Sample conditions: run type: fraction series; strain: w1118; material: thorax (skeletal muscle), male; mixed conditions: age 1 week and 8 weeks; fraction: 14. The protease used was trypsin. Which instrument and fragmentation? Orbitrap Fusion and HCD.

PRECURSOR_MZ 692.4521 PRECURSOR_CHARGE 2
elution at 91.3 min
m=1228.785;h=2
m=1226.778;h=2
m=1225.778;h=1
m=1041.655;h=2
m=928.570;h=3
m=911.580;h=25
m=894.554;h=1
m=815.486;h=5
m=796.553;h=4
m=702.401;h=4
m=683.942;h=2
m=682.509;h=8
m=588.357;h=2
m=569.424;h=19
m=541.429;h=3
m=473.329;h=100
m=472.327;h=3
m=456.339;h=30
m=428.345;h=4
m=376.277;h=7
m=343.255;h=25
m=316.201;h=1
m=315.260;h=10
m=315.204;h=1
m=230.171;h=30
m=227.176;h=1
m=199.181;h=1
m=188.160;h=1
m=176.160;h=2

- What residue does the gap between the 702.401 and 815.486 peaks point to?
  The separation is 113.085, consistent with leucine or isoleucine (L/I) at residue mass 113.084.

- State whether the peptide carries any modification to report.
  Yes. Modification entry: a TMT 6/10/11-plex tag on the N-terminus and a TMT 6/10/11-plex tag on K8.

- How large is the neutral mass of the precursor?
  The calculation (m/z − 1.00728) × 2 returns 1382.890 Da.

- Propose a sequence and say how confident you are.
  {"(tmt)-LLILNDPK(tmt)": 0.99}

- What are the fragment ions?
  m/z 473.329: y2
m/z 456.339: b2
m/z 230.171: tag ion
m/z 911.580: b6
m/z 343.255: b1
m/z 569.424: b3
m/z 315.260: a1
m/z 682.509: b4
m/z 376.277: y1
m/z 815.486: y5
m/z 702.401: y4
m/z 796.553: b5
m/z 428.345: a2
m/z 541.429: a3
m/z 928.570: y6
m/z 588.357: y3
m/z 1041.655: y7
m/z 683.942: precursor-NH3(2+)
m/z 227.176: internal-LI
m/z 199.181: internal-LI-CO
m/z 894.554: b6-NH3

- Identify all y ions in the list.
  y1, y2, y3, y4, y5, y6 and y7.

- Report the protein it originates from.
  Distal membrane arm assembly component 2 (Dmac2, Q9VPC1), residues 248 to 255.